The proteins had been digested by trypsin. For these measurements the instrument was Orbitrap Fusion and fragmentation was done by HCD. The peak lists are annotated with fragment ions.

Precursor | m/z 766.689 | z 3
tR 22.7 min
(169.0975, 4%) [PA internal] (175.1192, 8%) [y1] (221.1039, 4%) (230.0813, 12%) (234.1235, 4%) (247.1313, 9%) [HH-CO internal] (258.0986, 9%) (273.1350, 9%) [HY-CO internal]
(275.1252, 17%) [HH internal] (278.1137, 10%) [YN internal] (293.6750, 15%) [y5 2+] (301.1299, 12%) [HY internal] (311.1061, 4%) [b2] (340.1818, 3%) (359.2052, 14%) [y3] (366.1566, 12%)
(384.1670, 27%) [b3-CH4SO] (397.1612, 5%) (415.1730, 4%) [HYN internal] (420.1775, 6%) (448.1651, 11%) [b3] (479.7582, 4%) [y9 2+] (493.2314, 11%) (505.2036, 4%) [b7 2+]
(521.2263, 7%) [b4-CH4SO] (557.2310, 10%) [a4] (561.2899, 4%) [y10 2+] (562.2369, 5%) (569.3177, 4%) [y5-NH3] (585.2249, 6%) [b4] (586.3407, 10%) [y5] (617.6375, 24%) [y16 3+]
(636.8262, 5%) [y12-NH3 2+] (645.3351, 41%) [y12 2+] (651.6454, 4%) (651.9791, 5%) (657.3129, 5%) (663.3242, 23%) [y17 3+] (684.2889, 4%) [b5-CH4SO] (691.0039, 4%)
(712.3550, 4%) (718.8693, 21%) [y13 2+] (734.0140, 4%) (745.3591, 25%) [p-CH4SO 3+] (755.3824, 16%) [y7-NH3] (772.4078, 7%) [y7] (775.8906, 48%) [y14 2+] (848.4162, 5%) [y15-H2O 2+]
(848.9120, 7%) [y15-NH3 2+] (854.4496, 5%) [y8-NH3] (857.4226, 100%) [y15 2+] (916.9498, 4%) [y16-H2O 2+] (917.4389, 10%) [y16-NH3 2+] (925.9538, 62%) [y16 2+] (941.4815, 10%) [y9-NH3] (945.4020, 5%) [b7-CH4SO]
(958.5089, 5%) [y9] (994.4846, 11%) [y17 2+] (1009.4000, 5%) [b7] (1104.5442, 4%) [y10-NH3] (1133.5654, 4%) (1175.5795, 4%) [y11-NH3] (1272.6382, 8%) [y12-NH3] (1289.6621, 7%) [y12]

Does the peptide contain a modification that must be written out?
Yes. Mods: oxidation on M2.

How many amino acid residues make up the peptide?
Residues: 19.

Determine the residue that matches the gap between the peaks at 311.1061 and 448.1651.
Spacing 137.0590 -> histidine (H), residue mass 137.0589.

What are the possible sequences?
#1 YM(ox)HHYNFPAYSVGEARPSR (99%)